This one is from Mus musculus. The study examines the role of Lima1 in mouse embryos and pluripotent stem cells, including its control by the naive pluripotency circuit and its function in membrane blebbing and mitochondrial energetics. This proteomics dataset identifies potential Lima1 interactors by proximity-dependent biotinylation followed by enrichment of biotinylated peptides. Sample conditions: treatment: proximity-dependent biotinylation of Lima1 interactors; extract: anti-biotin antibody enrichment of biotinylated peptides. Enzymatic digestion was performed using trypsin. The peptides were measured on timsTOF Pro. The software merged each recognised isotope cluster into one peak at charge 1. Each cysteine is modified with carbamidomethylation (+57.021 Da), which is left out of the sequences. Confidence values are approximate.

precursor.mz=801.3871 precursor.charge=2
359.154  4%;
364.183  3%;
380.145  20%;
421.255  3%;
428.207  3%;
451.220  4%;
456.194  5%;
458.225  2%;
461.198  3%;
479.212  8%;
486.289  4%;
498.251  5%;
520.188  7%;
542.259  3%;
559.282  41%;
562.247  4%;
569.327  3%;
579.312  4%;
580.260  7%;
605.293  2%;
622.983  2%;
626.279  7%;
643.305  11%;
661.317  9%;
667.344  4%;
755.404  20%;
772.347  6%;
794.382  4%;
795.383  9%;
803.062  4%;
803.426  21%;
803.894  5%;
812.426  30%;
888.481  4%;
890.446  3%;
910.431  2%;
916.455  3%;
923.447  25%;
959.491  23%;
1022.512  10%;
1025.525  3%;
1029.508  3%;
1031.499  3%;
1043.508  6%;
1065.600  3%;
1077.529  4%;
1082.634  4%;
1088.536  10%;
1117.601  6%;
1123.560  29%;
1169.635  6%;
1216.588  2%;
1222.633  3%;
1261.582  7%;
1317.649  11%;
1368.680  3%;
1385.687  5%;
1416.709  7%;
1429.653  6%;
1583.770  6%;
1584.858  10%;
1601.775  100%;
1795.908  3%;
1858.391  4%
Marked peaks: 364.183 internal YVT | 380.145 b3 | 451.220 a4 | 458.225 internal TVQE | 461.198 b4-H2O | 479.212 b4 | 562.247 b5-H2O | 579.312 y5 | 580.260 b5 | 661.317 b6-H2O | 795.383 y7 | 923.447 y8 | 1022.512 y9 | 1123.560 y10 | 1222.633 y11 | 1385.687 y12 | 1601.775 prec
Rank 1: SEYVTVQESFSTPK
Posterior probability: 0.99
Other candidates: none in contention
Modified residues: none
Elemental formula: C71H108N16O26
Monoisotopic mass: 1600.7621 Da
Explained intensity: 42%
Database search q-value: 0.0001